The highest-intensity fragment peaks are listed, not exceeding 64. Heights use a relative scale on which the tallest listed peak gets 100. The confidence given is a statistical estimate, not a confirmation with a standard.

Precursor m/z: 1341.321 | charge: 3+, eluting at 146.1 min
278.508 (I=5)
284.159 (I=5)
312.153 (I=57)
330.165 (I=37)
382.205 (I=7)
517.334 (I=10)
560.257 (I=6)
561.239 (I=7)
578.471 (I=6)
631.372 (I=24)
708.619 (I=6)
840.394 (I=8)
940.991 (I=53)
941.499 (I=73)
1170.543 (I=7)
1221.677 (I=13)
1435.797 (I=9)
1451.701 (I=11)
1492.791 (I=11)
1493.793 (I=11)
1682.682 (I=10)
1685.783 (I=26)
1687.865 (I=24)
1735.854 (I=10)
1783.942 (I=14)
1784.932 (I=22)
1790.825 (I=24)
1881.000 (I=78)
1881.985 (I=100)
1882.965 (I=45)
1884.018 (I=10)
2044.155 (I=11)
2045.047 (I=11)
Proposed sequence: ESLLPIGNSFTSDNTESWYPPGHGDVYQSLVNSGLLK
Certainty: 60%
Lower-ranked matches: anything else (prob. 40%)
Ion assignments: y18 = 1881.00 | y18++ 13C = 941.50 | b3-H2O = 312.15 | y18++ = 940.99 | b3 = 330.17 | y6 = 631.37 | y17 13C = 1784.93 | y17 = 1783.94 | y11 = 1221.68 | y14 13C = 1493.79 | y14 = 1492.79 | y5 = 517.33 | y13 = 1435.80 | int. PIGN = 382.21 | int. PPGHGD = 561.24

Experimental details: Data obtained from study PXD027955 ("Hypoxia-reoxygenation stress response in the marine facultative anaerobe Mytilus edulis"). The analysed material came from Mytilus edulis. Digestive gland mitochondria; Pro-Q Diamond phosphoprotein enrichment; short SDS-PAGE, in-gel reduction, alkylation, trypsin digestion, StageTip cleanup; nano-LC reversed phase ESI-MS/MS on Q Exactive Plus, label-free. Recorded for this sample: material: digestive gland mitochondria; extract: phosphoprotein enrichment; treatment: normoxic control. Peptides were generated by digestion with trypsin.